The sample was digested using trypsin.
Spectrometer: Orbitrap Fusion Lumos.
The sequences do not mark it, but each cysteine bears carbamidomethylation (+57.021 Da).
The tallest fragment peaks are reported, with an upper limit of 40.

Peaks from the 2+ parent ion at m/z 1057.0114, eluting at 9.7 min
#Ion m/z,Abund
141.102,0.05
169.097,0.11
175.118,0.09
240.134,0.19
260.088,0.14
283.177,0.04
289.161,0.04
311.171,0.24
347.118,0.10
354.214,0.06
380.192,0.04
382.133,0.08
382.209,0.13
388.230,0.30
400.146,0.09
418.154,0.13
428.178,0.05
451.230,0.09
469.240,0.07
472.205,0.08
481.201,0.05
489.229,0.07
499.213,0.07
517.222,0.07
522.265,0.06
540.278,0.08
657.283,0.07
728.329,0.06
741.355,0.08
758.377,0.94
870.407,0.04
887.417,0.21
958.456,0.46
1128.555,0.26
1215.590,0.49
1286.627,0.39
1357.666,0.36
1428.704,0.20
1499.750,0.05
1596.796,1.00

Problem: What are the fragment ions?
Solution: 141.102: internal-PA-CO, 169.097: internal-PA, 175.118: y1, 240.134: internal-PAA, 260.088: internal-SGD, 289.161: y2, 311.171: internal-PAAA, 347.118: internal-SSGD, 382.209: internal-PAAAA, 388.230: y3, 400.146: b5-H2O, 418.154: b5, 469.240: internal-PAAAAS, 489.229: a6, 499.213: b6-H2O, 517.222: b6, 741.355: y7-NH3, 758.377: y7, 887.417: y8, 958.456: y9, 1128.555: y11, 1215.590: y12, 1286.627: y13, 1357.666: y14, 1428.704: y15, 1499.750: y16, 1596.796: y17

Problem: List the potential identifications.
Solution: ASSGDVPAAAASAVAEPASDVNR
Certainty: 99%
Other contenders: none

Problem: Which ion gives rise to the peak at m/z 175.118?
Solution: The identity of the m/z 175.118 peak is y1: the last residue (R), charge 1+.

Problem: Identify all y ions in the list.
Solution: y1, y2, y3, y7, y8, y9, y11, y12, y13, y14, y15, y16 and y17.

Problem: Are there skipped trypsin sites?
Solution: None were missed.